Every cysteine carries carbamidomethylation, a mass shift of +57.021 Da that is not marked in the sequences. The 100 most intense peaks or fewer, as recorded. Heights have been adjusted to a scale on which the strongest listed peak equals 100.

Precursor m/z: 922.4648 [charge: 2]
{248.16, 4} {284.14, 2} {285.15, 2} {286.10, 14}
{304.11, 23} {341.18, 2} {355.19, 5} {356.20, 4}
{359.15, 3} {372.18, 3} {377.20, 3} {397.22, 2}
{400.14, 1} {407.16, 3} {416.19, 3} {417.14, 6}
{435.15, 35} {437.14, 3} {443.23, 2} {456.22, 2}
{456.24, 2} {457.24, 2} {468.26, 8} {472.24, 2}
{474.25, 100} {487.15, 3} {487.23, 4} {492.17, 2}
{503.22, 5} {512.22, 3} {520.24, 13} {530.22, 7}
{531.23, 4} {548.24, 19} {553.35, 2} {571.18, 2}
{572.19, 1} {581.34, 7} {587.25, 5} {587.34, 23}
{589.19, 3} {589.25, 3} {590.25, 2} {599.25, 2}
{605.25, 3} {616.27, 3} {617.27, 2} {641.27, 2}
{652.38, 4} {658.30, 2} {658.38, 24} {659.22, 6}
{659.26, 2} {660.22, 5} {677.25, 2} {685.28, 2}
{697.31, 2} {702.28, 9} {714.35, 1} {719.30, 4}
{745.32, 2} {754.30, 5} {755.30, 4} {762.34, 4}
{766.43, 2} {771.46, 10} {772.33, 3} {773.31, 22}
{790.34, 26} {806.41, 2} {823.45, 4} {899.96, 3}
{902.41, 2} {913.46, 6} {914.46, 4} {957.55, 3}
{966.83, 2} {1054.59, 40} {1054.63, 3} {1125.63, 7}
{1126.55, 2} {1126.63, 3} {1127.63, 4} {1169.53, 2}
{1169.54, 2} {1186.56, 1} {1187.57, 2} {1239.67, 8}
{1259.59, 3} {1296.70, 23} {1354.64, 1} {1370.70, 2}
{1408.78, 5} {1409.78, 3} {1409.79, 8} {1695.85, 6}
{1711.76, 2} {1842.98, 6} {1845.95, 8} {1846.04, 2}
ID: SSEMIGNAPWIALPETK
Estimated confidence: firm
Mods: none
Theoretical neutral mass: 1842.9186 Da
Explained intensity: 75%
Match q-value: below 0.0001
Order not fixed by the main ion series: S1-E3, T16-K17
Peak labels:
m/z 248.16: y2
m/z 285.15: int(IGN)
m/z 286.10: b3-H2O
m/z 304.11: b3
m/z 356.20: int(IGNA)
m/z 377.20: y3
m/z 397.22: int(PWI)
m/z 407.16: a4
m/z 416.19: int(MIGN)
m/z 417.14: b4-H2O
m/z 435.15: b4
m/z 456.24: y4-H2O
m/z 468.26: int(APWI)
m/z 474.25: y4
m/z 520.24: a5
m/z 530.22: b5-H2O
m/z 531.23: b5-H2O iso1
m/z 548.24: b5
m/z 581.34: int(PWIAL)
m/z 587.25: b6-H2O
m/z 587.34: y5
m/z 605.25: b6
m/z 658.38: y6
m/z 702.28: b7-NH3
m/z 719.30: b7
m/z 762.34: a8
m/z 771.46: y7
m/z 772.33: b8-H2O
m/z 773.31: b8-NH3
m/z 790.34: b8
m/z 913.46: precursor-H2O^2+
m/z 957.55: y8
m/z 1054.59: y9
m/z 1125.63: y10
m/z 1126.63: y10 iso1
m/z 1127.63: y10 iso2
m/z 1169.53: b11-NH3
m/z 1186.56: b11
m/z 1239.67: y11
m/z 1296.70: y12
m/z 1370.70: b13
m/z 1409.79: y13

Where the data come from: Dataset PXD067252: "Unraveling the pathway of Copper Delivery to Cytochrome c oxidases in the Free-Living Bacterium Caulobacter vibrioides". Sample organism: Caulobacter vibrioides NA1000. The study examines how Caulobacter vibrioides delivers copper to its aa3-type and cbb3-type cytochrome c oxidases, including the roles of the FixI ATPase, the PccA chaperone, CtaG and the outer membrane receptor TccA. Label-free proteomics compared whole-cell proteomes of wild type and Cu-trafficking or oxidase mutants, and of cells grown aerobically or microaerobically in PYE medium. Recorded for this sample: strain: NA1000; material: whole cells. Enzyme used for proteolysis: trypsin. The data come from timsTOF Pro.